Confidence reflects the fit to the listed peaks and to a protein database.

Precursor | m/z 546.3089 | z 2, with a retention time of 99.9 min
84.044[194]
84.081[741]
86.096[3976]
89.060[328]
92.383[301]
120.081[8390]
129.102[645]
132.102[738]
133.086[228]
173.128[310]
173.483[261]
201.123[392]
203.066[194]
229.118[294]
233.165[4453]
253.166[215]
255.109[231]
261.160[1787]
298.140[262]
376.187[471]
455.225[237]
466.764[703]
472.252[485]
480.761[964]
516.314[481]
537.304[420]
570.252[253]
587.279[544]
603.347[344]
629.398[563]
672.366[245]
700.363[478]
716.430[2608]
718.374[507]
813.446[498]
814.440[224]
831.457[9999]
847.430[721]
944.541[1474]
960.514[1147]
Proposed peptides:
1. FLDSLRDLI 0.99
Mods: none | Chemical formula: C50H82N12O15 | Calculated monoisotopic mass: 1090.6023 Da | Precursor mass error: +0.9 ppm | Explained intensity: 85% | Backbone bonds with an ion: 7 of 8 | From protein: AP-2 complex subunit beta (AP2B1, P63010) | Protein positions: 161-169 | Protein's organism: Homo sapiens | Neutral mass: 1090.603 Da
Fragment assignments:
ion	m/z
immonium L/I	86.096
immonium F	120.081
y1	132.102
internal SL-CO	173.128
internal SL	201.123
internal DS	203.066
internal LD	229.118
a2	233.165
b2	261.160
b3	376.187
b8-NH3(2+)	472.252
b8(2+)	480.761
y4	516.314
p-H2O(2+)	537.304
y5	629.398
y6	716.430
y7-H2O	813.446
y7	831.457
b7	847.430
y8	944.541
b8	960.514

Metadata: The sample material stems from Homo sapiens. The sample: run type: fraction series; strain: SK-N-MC expressing HLA-A*02:01; material: cells; health: Ewing sarcoma; treatment: interferon gamma; dose: 100 IU/mL; time: 24 h; extract: HLA class I peptides (bb7.2 immunoprecipitation); fraction: 8. Proteolytic digestion was not part of the sample preparation. Fragmentation: HCD; instrument: Orbitrap Fusion.